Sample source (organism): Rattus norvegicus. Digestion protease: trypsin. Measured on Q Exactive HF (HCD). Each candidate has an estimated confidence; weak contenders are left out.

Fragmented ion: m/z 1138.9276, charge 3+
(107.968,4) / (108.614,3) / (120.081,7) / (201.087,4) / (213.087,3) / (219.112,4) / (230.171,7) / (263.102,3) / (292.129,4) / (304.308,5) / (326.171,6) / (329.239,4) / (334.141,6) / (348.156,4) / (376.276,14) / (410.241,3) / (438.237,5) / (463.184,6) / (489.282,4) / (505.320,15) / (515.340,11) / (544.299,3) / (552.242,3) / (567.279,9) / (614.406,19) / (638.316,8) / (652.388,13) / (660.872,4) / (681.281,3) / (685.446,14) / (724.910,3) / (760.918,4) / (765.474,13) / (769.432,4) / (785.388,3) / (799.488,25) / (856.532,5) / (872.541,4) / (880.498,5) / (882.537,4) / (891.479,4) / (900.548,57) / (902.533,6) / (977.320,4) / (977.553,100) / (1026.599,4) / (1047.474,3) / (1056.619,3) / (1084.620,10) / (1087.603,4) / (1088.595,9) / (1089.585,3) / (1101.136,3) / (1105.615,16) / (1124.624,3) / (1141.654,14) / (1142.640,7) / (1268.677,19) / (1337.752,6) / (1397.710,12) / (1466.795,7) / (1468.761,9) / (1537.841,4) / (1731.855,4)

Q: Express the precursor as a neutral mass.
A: 3413.761 Da. Working: subtract the proton mass 1.00728 from the m/z, then multiply by 3.

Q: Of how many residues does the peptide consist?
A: Residue count: 27.

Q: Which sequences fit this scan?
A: (+229.16)-VSVVANTPSGPVEAFDFAEYQPDLFEK(+229.16)
P(correct): 99%

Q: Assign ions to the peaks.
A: 977.55 (y(6)) | 900.55 (b(7)) | 799.49 (b(6)) | 1268.68 (y(8)) | 614.41 (b(4)) | 1105.62 (y(7)) | 505.32 (y(2)) | 685.45 (b(5)) | 1141.65 (b(10)) | 376.28 (y(1)) | 652.39 (y(3)) | 765.47 (y(4)) | 1397.71 (y(9)) | 515.34 (b(3)) | 1084.62 (b(9)) | 1468.76 (y(10)) | 1088.60 (y(7)-NH3) | 567.28 (internal PSGPVE) | 230.17 (cleaved tag) | 120.08 (Imm-F) | 1466.80 (b(13)) | 1337.75 (b(12)) | 326.17 (internal PVE) | 463.18 (internal EAFD) | 334.14 (internal AFD) | 880.50 (y(5)) | 438.24 (internal PSGPV) | 219.11 (internal AF) | 1537.84 (b(14)) | 348.16 (internal EAF) | 489.28 (y(6)++) | 201.09 (internal EA) | 329.24 (b(1)) | 292.13 (internal YQ) | 882.54 (b(7)-H2O) | 1087.60 (y(7)-H2O) | 872.54 (a(7)) | 213.09 (internal PD) | 544.30 (y(7)-H2O++) | 1124.62 (b(10)-NH3) | 263.10 (internal FD)

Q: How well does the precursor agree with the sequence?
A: The theoretical value, m/z 1138.9218, yields a relative error of +5.1 ppm.